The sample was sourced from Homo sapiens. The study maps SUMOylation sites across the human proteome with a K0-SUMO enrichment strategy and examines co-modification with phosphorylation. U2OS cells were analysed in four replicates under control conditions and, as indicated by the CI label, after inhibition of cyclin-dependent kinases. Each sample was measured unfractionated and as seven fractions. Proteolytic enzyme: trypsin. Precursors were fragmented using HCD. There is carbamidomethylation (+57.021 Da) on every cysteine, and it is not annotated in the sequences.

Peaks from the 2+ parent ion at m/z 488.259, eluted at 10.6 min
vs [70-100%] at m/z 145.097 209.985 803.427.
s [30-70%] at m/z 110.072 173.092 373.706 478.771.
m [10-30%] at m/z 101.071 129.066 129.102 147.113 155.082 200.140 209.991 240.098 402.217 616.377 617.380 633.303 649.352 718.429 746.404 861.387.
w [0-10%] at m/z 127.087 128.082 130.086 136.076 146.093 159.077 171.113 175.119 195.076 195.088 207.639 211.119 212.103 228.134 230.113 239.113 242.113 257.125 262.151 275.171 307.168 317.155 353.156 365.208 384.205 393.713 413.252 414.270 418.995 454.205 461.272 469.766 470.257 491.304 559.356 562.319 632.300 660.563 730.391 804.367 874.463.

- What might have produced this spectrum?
  TAGPSTSVQK
ID confidence: 0.99

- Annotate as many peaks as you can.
  147.113	y1
275.171	y2
461.272	y4
562.319	y5
649.352	y6
746.404	y7
373.706	y7++
803.427	y8
402.217	y8++
874.463	y9
173.092	b2
230.113	b3
129.102	y1-H2O
130.086	y1-NH3
155.082	b2-H2O
212.103	b3-H2O
145.097	a2
129.066	int AG
200.140	int VQ-CO
228.134	int VQ
242.113	int GPS
101.071	Imm-Q

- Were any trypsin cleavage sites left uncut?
  None present.